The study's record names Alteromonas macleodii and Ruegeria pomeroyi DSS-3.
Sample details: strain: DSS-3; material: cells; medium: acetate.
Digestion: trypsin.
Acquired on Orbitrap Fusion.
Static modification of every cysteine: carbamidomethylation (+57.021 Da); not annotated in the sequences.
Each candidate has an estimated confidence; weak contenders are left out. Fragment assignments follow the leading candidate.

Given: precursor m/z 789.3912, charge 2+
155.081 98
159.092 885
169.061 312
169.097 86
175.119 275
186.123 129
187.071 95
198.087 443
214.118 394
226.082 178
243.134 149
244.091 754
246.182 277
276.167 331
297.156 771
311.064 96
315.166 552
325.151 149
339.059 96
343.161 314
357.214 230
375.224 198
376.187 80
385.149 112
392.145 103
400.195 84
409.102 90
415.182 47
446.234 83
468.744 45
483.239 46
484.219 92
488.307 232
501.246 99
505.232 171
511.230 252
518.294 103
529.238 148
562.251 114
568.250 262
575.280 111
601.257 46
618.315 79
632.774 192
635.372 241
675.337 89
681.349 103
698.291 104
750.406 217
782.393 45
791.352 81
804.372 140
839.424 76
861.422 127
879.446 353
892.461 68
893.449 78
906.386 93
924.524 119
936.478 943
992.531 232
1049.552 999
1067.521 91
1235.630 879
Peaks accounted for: y2 246.18, y3 375.22, y4 488.31, y5 635.37, y6 750.41, y7 879.45, y8 992.53, y9 1049.55, y10 1235.63, y10^2+ 618.32, b2 187.07, b3 244.09, b4 343.16, b5 529.24, y3-18 357.21, b2-18 169.06, b3-18 226.08, b4-18 325.15, b5-18 511.23, b6-18 568.25, a4 315.17, a5 501.25, internal-GGV 214.12, internal-LE 243.13, internal-DFL 376.19, internal-EDF 392.15, internal-GGVW 400.20, internal-GLED 415.18, internal-LEDF 505.23, immonium W 159.09
Peptide call: EGGVWGLEDFLEVK
Assignment confidence: 90%
PTMs: none
Elemental formula: C73H108N16O23
Calculated mass: 1576.7773 Da
Share of listed intensity explained: 62%
Bond coverage: 11 of 13
Protein match: Aldehyde dehydrogenase family protein (SPO3382, Q5LN30)
Measured neutral mass: 1576.768 Da